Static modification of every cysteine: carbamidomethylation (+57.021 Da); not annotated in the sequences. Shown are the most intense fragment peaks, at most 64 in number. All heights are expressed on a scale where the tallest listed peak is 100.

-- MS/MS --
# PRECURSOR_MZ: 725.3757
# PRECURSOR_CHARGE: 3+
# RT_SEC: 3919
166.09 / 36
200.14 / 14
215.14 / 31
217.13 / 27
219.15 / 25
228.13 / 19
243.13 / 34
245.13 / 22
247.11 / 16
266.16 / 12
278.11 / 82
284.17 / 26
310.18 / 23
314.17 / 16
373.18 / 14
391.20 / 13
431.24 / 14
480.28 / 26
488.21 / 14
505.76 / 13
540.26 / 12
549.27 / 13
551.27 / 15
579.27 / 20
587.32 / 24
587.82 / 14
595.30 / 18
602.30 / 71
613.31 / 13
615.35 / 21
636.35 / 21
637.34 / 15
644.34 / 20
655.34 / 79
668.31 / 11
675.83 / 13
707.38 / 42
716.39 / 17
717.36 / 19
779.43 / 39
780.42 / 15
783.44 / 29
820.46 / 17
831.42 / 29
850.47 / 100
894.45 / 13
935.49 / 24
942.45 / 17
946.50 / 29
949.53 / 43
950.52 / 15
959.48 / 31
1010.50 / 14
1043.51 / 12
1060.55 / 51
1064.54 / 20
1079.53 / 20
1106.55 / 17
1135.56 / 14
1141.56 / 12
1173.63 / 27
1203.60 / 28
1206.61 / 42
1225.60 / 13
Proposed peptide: VM(ox)NILHTNASQVAALDLGYK (confidence 0.90)
Modified residues: oxidation on M2
Theoretical neutral mass: 2173.1201 Da
Error: -6.8 ppm
Explained intensity: 27%
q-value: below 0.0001
Ion assignments:
  247.11 b2
  310.18 y2
  480.28 y4
  505.76 b9^2
  540.26 b10-18^2
  549.27 b10^2
  587.32 b5
  595.30 y5
  613.31 b11^2
  717.36 y14-17^2
  779.43 y7
  850.47 y8
  946.50 b9-64
  949.53 y9
  1010.50 b9
  1079.53 b10-18
  1225.60 b11
Looks chimeric with: VFPFQDTPSGNLK/2 at m/z 725.37, with y7 716.39, y8 831.42, y9 959.48, y10 1106.55, y11 1203.60

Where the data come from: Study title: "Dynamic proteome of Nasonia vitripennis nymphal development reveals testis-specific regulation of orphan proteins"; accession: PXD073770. The sample analysed here came from Nasonia vitripennis. Peptides were generated by digestion with trypsin. Data were collected on Q Exactive HF.